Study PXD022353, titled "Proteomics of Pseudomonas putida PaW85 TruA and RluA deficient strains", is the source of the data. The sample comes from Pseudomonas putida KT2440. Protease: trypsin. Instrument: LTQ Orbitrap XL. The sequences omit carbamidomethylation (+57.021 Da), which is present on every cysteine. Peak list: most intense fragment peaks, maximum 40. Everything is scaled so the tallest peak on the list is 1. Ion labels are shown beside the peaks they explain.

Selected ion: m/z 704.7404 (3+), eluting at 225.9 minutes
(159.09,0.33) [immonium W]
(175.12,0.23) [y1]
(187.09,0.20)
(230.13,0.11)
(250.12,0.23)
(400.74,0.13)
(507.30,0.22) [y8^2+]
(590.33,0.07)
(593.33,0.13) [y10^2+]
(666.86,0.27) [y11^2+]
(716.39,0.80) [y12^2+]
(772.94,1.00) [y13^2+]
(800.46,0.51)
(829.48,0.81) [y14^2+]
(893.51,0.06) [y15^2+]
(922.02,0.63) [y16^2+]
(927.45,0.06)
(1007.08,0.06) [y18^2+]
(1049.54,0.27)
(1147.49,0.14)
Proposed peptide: VGLGQLIVFGDWISRPAKR (very strong, 99%)
Modifications: none
Protein match: GST N-terminal domain-containing protein (PP_1822, Q88LV5)
Residues: 8-26
Observed mass: 2111.199 Da
Order not shown by the fragments: G2-L3, G10-D11, W12-K18